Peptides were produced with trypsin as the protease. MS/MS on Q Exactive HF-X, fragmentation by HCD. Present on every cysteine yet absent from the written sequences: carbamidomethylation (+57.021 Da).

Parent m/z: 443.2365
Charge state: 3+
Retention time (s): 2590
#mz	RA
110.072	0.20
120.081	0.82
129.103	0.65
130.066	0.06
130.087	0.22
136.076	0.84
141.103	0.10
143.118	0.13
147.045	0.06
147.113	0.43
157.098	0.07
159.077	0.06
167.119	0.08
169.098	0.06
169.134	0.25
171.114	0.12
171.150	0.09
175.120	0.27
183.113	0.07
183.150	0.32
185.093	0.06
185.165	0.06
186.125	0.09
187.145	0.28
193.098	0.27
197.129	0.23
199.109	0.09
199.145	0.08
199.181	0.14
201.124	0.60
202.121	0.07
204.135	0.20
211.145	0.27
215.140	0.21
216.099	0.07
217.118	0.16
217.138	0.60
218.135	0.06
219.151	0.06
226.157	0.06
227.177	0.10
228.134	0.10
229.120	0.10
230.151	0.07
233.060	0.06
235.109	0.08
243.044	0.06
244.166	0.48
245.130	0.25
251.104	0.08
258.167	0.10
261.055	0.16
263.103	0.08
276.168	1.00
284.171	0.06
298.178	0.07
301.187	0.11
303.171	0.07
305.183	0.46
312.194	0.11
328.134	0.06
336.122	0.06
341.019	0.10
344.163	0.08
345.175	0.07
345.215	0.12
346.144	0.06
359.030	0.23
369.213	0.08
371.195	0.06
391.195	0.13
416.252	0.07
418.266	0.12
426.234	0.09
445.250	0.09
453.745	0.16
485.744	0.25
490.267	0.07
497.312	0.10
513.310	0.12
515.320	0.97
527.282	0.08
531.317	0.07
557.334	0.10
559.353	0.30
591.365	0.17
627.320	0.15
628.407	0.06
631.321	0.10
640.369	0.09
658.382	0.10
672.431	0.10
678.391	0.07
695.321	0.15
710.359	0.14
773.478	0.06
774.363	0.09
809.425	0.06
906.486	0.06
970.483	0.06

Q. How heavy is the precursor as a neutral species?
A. It comes to 1326.688 Da, via (m/z − 1.00728) × 3.

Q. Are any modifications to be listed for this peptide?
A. Yes, the following: oxidation on M6.

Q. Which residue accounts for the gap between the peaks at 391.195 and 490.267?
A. A difference of 99.072 is observed; it matches valine (V), residue mass 99.068.

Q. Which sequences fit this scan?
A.
1. LPFPVM[Oxidation]HVDTR (prob. 0.99)

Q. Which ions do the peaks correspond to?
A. y2 (276.17), immonium F (120.08), a2 (183.15), y1 (175.12), b2 (211.15), y8 2+ (485.74), immonium H (110.07), y8-CH4SO 2+ (453.75), internal PVM[Oxidation]HVD (695.32), y5 (627.32), y6-CH4SO (710.36), y3 (391.20), y6 (774.36), internal PVM[Oxidation] (344.16), y4 (490.27), y8-CH4SO (906.49), y7-CH4SO (809.43), y8 (970.48)
Probable co-eluting peptide: TKDVLTITLTPK (3+), giving y1 (147.11), b2 (230.15), y2 (244.17), y3 (345.22), b5 (557.33), b6 (658.38), y6 (672.43), y7 (773.48)